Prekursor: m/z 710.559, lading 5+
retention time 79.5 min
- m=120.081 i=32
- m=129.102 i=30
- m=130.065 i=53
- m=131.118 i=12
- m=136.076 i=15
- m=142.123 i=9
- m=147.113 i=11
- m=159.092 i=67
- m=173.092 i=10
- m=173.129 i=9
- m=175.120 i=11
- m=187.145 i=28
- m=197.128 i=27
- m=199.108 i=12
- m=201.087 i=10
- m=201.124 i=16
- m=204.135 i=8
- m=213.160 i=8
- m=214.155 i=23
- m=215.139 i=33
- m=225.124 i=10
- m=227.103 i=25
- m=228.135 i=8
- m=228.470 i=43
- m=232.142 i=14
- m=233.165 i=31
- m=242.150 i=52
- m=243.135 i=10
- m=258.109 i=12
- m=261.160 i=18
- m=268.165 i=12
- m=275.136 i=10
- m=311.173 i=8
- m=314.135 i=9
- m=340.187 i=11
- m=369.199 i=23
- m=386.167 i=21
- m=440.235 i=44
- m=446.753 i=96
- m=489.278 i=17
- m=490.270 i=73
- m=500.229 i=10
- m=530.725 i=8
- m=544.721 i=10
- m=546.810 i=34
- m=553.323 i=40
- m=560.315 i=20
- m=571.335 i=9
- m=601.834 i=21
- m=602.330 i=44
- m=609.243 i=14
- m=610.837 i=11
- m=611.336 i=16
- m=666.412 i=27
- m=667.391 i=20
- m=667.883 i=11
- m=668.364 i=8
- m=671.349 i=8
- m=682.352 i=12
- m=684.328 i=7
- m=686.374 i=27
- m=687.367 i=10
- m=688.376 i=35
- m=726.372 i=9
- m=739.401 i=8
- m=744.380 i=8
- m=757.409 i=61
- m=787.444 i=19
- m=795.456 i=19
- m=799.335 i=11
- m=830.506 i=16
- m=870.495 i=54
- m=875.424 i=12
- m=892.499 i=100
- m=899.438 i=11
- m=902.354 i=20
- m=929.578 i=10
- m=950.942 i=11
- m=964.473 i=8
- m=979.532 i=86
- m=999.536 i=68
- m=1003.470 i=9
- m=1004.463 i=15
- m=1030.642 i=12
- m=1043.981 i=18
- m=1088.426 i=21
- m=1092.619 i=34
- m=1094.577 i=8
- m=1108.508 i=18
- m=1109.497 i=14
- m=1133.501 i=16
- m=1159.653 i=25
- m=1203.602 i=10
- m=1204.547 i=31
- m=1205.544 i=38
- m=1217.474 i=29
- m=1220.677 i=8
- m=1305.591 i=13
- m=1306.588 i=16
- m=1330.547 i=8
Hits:
* KLESLDALEPEEKAEDCWELQISPELLAHGR [near certain]
Mods: none | Elemental formula: C155H246N40O53S | Source protein: Kinesin-like protein KIF22 (KIF22, Q14807) | Position in protein: 559-589 | Taxon: Homo sapiens | Residues the ladder does not order: K1-L5, P10-D16
Peak labels: 159.092 [imm W], 173.092 [internal AE-CO], 173.129 [internal SL-CO], 175.120 [y1+], 199.108 [internal EP-CO], 201.087 [internal AE], 201.124 [internal SL], 214.155 [internal LQ-CO], 215.139 [internal LE-CO], 225.124 [internal LE-H2O], 227.103 [internal EP], 232.142 [y2+], 242.150 [internal LQ], 243.135 [internal LE], 314.135 [internal SPE], 340.187 [internal LEP], 369.199 [y3+], 440.235 [y4+], 446.753 [y8++], 490.270 [y9++], 546.810 [y10++], 553.323 [y5+], 571.335 [b5+], 601.834 [y11-H2O++], 602.330 [y11-NH3++], 610.837 [y11++], 611.336 [y11++ isotope], 666.412 [y6+], 667.391 [y12++], 668.364 [b6-H2O+], 686.374 [b6+], 739.401 [b7-H2O+], 757.409 [b7+], 795.456 [y7+], 870.495 [b8+], 892.499 [y8+], 899.438 [b16++], 950.942 [b17++], 979.532 [y9+], 999.536 [b9+], 1043.981 [b18++], 1092.619 [y10+], 1108.508 [b19++], 1220.677 [y11+]

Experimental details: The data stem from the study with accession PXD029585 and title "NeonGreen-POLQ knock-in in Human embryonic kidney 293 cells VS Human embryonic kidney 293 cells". The specimen is from Homo sapiens. Experimental condition: strain: HEK-293T; material: nuclear extract; extract: mNeonGreen-Trap immunoprecipitation. Digested with trypsin. MS/MS on Orbitrap Exploris 480, fragmentation by HCD.